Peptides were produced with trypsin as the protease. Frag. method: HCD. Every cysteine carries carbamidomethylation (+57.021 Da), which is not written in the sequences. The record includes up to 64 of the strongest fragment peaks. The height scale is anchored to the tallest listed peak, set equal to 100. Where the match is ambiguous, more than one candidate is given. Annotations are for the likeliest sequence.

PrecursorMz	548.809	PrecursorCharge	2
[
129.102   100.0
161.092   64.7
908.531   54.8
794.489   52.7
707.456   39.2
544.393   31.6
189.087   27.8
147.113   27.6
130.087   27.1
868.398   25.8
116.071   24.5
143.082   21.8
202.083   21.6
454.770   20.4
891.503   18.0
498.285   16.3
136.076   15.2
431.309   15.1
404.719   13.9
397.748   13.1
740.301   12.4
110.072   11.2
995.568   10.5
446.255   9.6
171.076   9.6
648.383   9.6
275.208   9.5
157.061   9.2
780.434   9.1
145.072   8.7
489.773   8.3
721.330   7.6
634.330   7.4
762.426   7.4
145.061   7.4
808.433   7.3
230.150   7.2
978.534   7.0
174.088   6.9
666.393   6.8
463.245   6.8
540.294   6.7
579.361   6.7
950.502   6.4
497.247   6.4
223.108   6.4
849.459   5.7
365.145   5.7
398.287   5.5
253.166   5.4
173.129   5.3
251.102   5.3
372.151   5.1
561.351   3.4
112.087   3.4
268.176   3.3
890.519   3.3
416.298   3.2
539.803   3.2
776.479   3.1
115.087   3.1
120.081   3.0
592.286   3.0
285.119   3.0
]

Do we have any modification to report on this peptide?
No, nothing to report.

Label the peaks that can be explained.
147.113 y1 +K; 275.208 y2 +K; 431.309 y3 +R; 544.393 y4 +L; 707.456 y5 +Y; 794.489 y6 +S; 397.748 y6 2+; 908.531 y7 +N; 454.770 y7 2+; 995.568 y8 +S; 498.285 y8 2+; 189.087 b2 +TS; 950.502 b8; 129.102 y1-H2O; 130.087 y1-NH3; 776.479 y6-H2O; 890.519 y7-H2O; 891.503 y7-NH3; 446.255 y7-NH3 2+; 978.534 y8-NH3; 489.773 y8-NH3 2+; 171.076 b2-H2O; 285.119 b3-H2O; 372.151 b4-H2O; 161.092 a2; 539.803 parent-H2O 2+; 540.294 parent-NH3 2+; 174.088 SN-CO internal; 202.083 SN internal; 223.108 SY-CO internal; 251.102 SY internal; 365.145 NSY internal; 398.287 LRK internal; 561.351 YLRK internal; 112.087 R-NH3 immonium; 136.076 Y immonium

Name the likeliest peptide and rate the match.
TSNSYLRKK
Probability correct: 0.99
Another precursor seems to contribute: TKFEECRK, charge 2, m/z 549.27; its peaks: 230.150 b2; 463.245 y3; 592.286 y4; 721.330 y5; 868.398 y6